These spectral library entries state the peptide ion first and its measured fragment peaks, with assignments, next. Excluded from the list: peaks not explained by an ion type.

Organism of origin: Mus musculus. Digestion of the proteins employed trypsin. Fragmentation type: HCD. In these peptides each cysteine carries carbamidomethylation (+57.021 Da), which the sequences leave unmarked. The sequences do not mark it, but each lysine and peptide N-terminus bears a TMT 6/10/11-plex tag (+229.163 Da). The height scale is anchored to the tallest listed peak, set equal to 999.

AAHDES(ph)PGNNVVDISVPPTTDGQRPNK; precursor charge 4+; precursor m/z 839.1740
1. {"mz": 110.072, "i": 61} (Imm-H)
2. {"mz": 201.124, "i": 93} (int(IS))
3. {"mz": 229.119, "i": 46} (int(DI))
4. {"mz": 230.171, "i": 305} (cleaved tag)
5. {"mz": 298.140, "i": 59} (int(DIS-H2O))
6. {"mz": 316.151, "i": 45} (int(DIS))
7. {"mz": 372.245, "i": 121} (b2+)
8. {"mz": 376.277, "i": 119} (y1+)
9. {"mz": 397.209, "i": 123} (int(PPTT))
10. {"mz": 411.702, "i": 181} (b6-H3PO4++)
11. {"mz": 464.782, "i": 280} (y6++)
12. {"mz": 509.305, "i": 101} (b3+)
13. {"mz": 512.238, "i": 102} (int(PPTTD))
14. {"mz": 545.762, "i": 161} (b9-H3PO4++)
15. {"mz": 587.371, "i": 138} (y3+)
16. {"mz": 602.782, "i": 275} (b10-H3PO4++)
17. {"mz": 624.332, "i": 157} (b4+)
18. {"mz": 652.318, "i": 46} (b11-H3PO4++)
19. {"mz": 652.816, "i": 52} (b11-H3PO4++ 13C)
20. {"mz": 671.871, "i": 286} (y10++)
21. {"mz": 720.396, "i": 999} (y11++)
22. {"mz": 753.374, "i": 60} (b5+)
23. {"mz": 813.445, "i": 120} (y13++)
24. {"mz": 822.398, "i": 272} (b6-H3PO4+)
25. {"mz": 928.552, "i": 105} (y6+)
26. {"mz": 1439.785, "i": 227} (y11+)
Est. probability: 0.99